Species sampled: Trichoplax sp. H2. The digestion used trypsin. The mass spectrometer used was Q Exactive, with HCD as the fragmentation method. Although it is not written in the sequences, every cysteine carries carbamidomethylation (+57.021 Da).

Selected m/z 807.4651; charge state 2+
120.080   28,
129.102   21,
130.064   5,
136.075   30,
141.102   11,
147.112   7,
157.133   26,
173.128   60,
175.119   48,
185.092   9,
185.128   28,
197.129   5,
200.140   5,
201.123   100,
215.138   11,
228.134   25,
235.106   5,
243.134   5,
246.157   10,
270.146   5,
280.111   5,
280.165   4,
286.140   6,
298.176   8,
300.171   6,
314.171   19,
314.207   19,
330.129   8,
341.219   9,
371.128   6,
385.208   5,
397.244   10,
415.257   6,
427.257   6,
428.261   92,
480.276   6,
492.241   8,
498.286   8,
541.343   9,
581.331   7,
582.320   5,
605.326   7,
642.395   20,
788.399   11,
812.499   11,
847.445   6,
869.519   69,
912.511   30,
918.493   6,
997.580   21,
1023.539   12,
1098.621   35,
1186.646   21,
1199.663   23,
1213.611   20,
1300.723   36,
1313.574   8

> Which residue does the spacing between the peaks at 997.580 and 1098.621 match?
Gap 101.041: threonine (T), residue mass 101.048.

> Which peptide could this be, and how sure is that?
- TVITTTQGGLTLPGVR	0.99

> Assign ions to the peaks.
{"a2": 173.128, "y1": 175.119, "int. IT-H2O": 197.129, "b2": 201.123, "int. IT": 215.138, "int. GGL": 228.134, "b3": 314.207, "b4-H2O": 397.244, "b4": 415.257, "y4": 428.261, "b5-H2O": 498.286, "y5": 541.343, "y6": 642.395, "y8": 812.499, "y9": 869.519, "y10": 997.580, "y11": 1098.621, "y12": 1199.663, "y13": 1300.723}

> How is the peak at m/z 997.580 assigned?
m/z 997.580: y10, the last 10 residues (QGGLTLPGVR), charge 1+.